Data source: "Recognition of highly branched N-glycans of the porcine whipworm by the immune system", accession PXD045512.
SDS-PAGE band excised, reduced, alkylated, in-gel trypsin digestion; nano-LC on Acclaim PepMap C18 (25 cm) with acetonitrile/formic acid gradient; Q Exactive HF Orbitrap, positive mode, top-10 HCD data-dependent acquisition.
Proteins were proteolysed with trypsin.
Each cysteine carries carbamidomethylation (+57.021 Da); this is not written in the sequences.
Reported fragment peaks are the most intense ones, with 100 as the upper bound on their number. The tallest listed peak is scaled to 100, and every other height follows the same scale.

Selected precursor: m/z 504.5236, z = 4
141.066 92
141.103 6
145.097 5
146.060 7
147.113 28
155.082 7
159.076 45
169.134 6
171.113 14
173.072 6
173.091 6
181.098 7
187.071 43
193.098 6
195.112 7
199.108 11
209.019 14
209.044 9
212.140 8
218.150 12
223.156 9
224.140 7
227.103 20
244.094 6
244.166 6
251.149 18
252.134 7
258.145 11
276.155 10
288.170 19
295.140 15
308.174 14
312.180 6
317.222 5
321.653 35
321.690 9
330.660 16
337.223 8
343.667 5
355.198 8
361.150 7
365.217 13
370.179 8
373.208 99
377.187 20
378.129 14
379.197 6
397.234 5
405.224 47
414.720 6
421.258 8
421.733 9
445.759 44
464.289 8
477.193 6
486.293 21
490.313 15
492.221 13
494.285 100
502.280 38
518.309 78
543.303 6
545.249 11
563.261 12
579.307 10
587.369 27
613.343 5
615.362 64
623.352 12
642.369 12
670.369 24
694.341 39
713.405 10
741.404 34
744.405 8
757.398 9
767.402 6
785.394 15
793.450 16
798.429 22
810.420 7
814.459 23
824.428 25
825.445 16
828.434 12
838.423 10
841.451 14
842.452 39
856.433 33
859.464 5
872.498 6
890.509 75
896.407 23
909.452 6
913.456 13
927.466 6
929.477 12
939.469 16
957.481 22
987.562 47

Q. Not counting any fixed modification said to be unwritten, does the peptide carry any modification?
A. No, there is none to report.

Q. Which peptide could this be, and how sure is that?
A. ADGYRPPVATPPGIHIPEK (99%)

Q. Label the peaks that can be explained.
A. y1 147.113 | a2 159.076 | b2 187.071 | b3 244.094 | int PPG 252.134 | y2-H2O 258.145 | y2 276.155 | int GIH 308.174 | y5 2+ 312.180 | b6-H2O 2+ 321.653 | b6 2+ 330.660 | y3-H2O 355.198 | int PPVA 365.217 | b7-H2O 2+ 370.179 | y3 373.208 | y7 2+ 397.234 | int PGIH 405.224 | int GIHI 421.258 | y8 2+ 445.759 | y4 486.293 | int DGYR 492.221 | y9 2+ 494.285 | int PPGIH 502.280 | int PGIHI 518.309 | b5-H2O 545.249 | b5 563.261 | int PPGIHI 615.362 | y5 623.352 | y7 793.450 | a8 828.434 | b8-H2O 838.423 | b8 856.433 | y8-H2O 872.498 | y8 890.509 | b9-H2O 909.452 | b9 927.466 | y9 987.562

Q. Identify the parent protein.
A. Uncharacterized protein (M513_10152, A0A085LVK4), residues 227 to 245; it is shared, with other genes numbering 1.